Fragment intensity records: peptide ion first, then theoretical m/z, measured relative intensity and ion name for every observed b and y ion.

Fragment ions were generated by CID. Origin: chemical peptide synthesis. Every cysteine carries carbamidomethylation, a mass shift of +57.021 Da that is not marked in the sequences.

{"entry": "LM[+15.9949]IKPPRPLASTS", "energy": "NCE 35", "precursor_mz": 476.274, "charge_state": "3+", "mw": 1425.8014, "peak_list": {"207.098": [0.03, "y2"], "426.760": [0.18, "b7²⁺"], "531.828": [0.03, "b9²⁺"], "567.347": [0.11, "b10²⁺"], "575.304": [0.03, "y6"], "583.848": [0.11, "y11²⁺"], "610.863": [0.24, "b11²⁺"], "657.366": [0.05, "y12²⁺"], "661.387": [1.00, "b12²⁺"]}}

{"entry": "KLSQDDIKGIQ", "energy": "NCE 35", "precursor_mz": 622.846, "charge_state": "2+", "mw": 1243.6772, "peak_list": {"242.186": [0.12, "b2"], "260.160": [0.07, "y2"], "317.182": [0.08, "y3"], "329.218": [0.04, "b3"], "344.169": [0.01, "b6²⁺"], "394.711": [0.01, "y7²⁺"], "445.277": [0.31, "y4"], "457.277": [0.04, "b4"], "458.740": [0.02, "y8²⁺"], "464.759": [0.06, "b8²⁺"], "493.269": [0.18, "b9²⁺"], "502.256": [0.01, "y9²⁺"], "549.811": [1.00, "b10²⁺"], "558.361": [0.76, "y5"], "572.304": [0.30, "b5"], "673.388": [0.31, "y6"], "687.331": [0.78, "b6"], "788.415": [0.24, "y7"], "800.415": [0.65, "b7"], "916.473": [0.08, "y8"], "928.510": [0.78, "b8"], "985.531": [0.20, "b9"], "1003.505": [0.85, "y9"], "1098.615": [0.86, "b10"], "1116.589": [0.41, "y10"]}}

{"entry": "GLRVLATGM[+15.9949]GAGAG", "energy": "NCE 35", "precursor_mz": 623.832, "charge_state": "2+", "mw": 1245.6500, "peak_list": {"204.098": [0.02, "y3"], "327.214": [0.06, "b3"], "332.156": [0.05, "y5"], "426.282": [0.06, "b4"], "458.258": [0.04, "b9²⁺"], "479.192": [0.05, "y6"], "486.768": [0.03, "b10²⁺"], "522.287": [0.20, "b11²⁺"], "536.213": [0.32, "y7"], "538.779": [0.04, "y12²⁺"], "539.366": [0.41, "b5"], "550.798": [0.28, "b12²⁺"], "586.316": [1.00, "b13²⁺"], "595.322": [0.09, "y13²⁺"], "610.404": [0.29, "b6"], "637.261": [0.18, "y8"], "708.298": [0.29, "y9"], "711.451": [0.27, "b7"], "768.473": [0.04, "b8"], "821.382": [0.06, "y10"], "915.508": [0.14, "b9"], "920.451": [0.07, "y11"], "972.530": [0.04, "b10"], "1043.567": [0.16, "b11"], "1100.588": [0.03, "b12"]}}